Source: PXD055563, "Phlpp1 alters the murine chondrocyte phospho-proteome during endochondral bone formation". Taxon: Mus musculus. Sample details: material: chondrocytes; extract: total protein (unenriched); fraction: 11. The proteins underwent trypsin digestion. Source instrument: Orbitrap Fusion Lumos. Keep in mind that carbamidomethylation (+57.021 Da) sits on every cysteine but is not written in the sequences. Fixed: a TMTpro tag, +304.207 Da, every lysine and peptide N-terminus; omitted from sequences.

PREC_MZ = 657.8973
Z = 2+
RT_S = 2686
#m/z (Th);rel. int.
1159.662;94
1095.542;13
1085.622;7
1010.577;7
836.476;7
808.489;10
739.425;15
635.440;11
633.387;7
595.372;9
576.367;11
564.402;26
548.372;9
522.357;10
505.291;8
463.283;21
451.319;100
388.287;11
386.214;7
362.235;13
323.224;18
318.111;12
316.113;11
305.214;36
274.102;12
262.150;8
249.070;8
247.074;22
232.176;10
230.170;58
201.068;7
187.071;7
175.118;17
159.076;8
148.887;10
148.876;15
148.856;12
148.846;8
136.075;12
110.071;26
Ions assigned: y1 451.319, y3 595.372, y5 739.425, b1 362.235, b2 463.283, b3 576.367, b4 633.387, a3 548.372, tag ion 305.214
Shortlist:
- GTLGSGSK (99%)
PTMs: only the fixed ones; Molecular formula: C44[13C]14H101N11[15N]4O18; Calculated mass: 1313.7800 Da; Error: +0.0 ppm; Order not fixed by the main ion series: G6-S7